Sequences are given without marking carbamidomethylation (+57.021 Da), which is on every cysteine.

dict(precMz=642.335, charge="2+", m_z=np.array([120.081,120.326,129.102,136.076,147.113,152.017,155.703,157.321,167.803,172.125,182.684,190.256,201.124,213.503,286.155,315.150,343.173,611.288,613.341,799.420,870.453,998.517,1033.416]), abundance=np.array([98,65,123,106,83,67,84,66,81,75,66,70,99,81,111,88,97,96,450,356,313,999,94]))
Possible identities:
1. VWGAAWGAAAPAR: 90%
Modified residues: none
Theoretical neutral mass: 1282.6571 Da
Bond coverage: 5 of 12
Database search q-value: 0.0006
From protein: WD repeat and FYVE domain-containing protein 3 isoform X1 (LOC113497332, A0A7E5VWC8)
Location: 1766-1778
Taxon: Trichoplusia ni
Observed mass: 1282.655 Da
Annotated peaks:
- 613.341: y7
- 799.420: y8
- 870.453: y9
- 998.517: y11
- 286.155: b2
- 343.173: b3

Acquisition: The study's record names Spodoptera frugiperda and Trichoplusia ni. Sample conditions: strain: High Five; material: cells; extract: tryptic peptides, high pH reversed-phase prefractionated; method: MaxQuant Andromeda peak list, HCD FTMS. Peptides were produced with trypsin as the protease. Where isotope peaks gave a fragment's charge, it was converted to its singly charged m/z.